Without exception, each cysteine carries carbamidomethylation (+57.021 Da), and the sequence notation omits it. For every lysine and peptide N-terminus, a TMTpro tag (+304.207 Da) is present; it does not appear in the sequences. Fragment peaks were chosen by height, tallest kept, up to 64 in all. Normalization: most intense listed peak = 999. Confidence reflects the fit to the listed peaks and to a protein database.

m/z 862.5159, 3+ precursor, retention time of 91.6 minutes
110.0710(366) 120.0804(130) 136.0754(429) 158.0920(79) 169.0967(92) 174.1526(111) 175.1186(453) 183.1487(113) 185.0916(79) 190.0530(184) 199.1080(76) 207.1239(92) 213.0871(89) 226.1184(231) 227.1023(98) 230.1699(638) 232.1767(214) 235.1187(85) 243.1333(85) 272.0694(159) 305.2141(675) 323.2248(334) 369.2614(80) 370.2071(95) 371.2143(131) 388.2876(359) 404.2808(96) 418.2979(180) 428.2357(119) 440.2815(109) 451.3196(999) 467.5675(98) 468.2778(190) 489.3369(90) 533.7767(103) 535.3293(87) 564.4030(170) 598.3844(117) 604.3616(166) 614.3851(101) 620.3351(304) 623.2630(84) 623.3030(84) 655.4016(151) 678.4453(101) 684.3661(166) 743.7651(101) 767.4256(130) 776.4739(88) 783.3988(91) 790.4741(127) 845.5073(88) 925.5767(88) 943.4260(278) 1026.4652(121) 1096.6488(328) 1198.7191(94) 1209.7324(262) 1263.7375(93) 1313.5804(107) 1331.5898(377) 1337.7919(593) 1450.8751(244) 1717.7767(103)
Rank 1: KETELQLQLTDNLK
Reliability: secure
PTMs: only the fixed ones
Monoisotopic mass: 2584.5258 Da
Error: +0.0 ppm
Cleavages seen: 8 of 13
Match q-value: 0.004
Protein's organism: Mus musculus
Observed mass: 2584.526 Da
Order not shown by the fragments: E2-E4, Q8-D11
Fragment matches:
305.2141	intact tag
369.2614	b1²⁺
370.2071	internal-QLQ
451.3196	y1
564.4030	y2
678.4453	y3
1096.6488	b4
1209.7324	b5
1337.7919	b6
1450.8751	b7

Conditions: The sample was taken from Mus musculus. Experimental condition: material: chondrocytes; extract: total protein (unenriched); fraction: 07. Digestion was done with trypsin. Analysis was carried out on Orbitrap Fusion Lumos.